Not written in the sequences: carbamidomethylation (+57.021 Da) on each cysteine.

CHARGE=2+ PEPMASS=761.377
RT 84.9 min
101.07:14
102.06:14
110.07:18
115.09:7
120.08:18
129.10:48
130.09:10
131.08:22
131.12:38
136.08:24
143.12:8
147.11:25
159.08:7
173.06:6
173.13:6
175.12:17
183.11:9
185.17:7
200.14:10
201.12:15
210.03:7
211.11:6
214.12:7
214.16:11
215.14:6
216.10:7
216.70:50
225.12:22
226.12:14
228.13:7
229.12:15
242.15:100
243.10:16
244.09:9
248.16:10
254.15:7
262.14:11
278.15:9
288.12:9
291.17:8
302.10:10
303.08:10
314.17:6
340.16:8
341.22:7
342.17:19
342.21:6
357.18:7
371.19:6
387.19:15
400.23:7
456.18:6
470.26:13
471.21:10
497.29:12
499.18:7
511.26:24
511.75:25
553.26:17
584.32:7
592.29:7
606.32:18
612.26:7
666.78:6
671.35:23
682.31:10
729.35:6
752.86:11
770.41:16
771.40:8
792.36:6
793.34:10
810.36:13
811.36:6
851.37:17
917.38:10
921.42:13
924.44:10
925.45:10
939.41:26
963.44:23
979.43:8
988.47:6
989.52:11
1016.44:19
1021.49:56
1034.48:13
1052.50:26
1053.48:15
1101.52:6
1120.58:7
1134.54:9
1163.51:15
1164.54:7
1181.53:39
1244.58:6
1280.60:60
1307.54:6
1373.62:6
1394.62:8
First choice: LQVELEQEYQDK, probability 99%
Calculated monoisotopic mass: 1520.7359 Da
Cleavages seen: 9 of 11
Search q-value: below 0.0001
Protein: 1-phosphatidylinositol 4,5-bisphosphate phosphodiesterase beta-1 (PLCB1, Q9NQ66)
Organism: Homo sapiens
Annotated peaks: 147.11 = y1 +K | 262.14 = y2 +D | 553.26 = y4 +YQ | 682.31 = y5 +E | 810.36 = y6 +Q | 939.41 = y7 +E | 1052.50 = y8 +L | 1181.53 = y9 +E | 1280.60 = y10 +V | 242.15 = b2 +LQ | 341.22 = b3 +V | 470.26 = b4 +E | 129.10 = y1-H2O | 130.09 = y1-NH3 | 792.36 = y6-H2O | 793.34 = y6-NH3 | 1034.48 = y8-H2O | 225.12 = b2-NH3 | 214.16 = a2 | 752.86 = precursor-NH3(2+) | 357.18 = internal QVE | 371.19 = internal LEQ | 101.07 = immonium Q | 102.06 = immonium E | 136.08 = immonium Y

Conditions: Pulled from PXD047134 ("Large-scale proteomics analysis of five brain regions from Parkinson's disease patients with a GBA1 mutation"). This sample is of Homo sapiens origin. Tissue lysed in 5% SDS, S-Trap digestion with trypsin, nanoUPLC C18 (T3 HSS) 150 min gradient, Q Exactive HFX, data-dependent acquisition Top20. Sample conditions: material: brain tissue; clinical group: idiopathic Parkinson's disease. Peptides were generated by digestion with trypsin. Fragmentation mode: HCD.